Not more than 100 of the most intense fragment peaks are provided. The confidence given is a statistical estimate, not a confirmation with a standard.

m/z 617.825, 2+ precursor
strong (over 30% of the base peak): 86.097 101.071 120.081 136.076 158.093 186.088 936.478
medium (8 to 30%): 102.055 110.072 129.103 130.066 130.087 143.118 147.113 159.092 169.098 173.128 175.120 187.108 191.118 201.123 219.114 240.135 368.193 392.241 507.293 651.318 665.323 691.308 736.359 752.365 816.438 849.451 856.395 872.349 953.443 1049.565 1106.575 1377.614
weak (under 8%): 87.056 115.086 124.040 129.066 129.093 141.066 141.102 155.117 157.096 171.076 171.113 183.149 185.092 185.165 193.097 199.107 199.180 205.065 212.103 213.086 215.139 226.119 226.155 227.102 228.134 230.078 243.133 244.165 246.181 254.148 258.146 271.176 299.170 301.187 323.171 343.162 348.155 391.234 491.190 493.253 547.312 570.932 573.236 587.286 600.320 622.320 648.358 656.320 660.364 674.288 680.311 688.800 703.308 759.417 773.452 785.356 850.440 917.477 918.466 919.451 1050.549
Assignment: [Carbamidomethyl]-AGISLNDNFVK
Probability: 85%
Monoisotopic mass: 1233.6354 Da | Bonds covered: 9 of 10 | Protein: Glyceraldehyde-3-phosphate dehydrogenase (BJF96_g223, A0A2J8EG89) | Protein positions: 299-309 | Measured neutral mass: 1233.635 Da
Fragment annotation: 147.11 y1 +K, 246.18 y2 +V, 507.29 y4 +NF, 622.32 y5 +D, 736.36 y6 +N, 849.45 y7 +L, 936.48 y8 +S, 1049.57 y9 +I, 1106.58 y10 +G, 129.07 b1 +[Carbamidomethyl]-A, 186.09 b2 +G, 299.17 b3 +I, 129.10 y1-H2O, 130.09 y1-NH3, 918.47 y8-H2O, 919.45 y8-NH3, 368.19 b4-H2O, 101.07 a1, 158.09 a2, 271.18 a3, 143.12 internal GI-CO, 171.11 internal GI, 173.13 internal IS-CO, 201.12 internal IS, 228.13 internal LN, 230.08 internal ND, 240.14 internal GIS-H2O, 258.15 internal GIS, 343.16 internal LND, 491.19 internal NDNF, 86.10 Imm-L/I, 87.06 Imm-N, 120.08 Imm-F

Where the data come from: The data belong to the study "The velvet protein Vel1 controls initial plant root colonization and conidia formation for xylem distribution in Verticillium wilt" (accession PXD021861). Species: Verticillium dahliae JR2. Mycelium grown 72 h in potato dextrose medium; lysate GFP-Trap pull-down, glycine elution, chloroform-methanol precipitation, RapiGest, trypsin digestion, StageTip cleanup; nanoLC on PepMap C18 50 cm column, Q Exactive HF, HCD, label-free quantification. The sample: strain: JR2; material: mycelium; medium: potato dextrose medium; time: 72 h growth; extract: GFP-Trap affinity pull-down. Proteins were cut into peptides with trypsin. The instrument used was Q Exactive HF. Processing: isotope clusters collapsed and converted to charge 1; other peaks left as measured.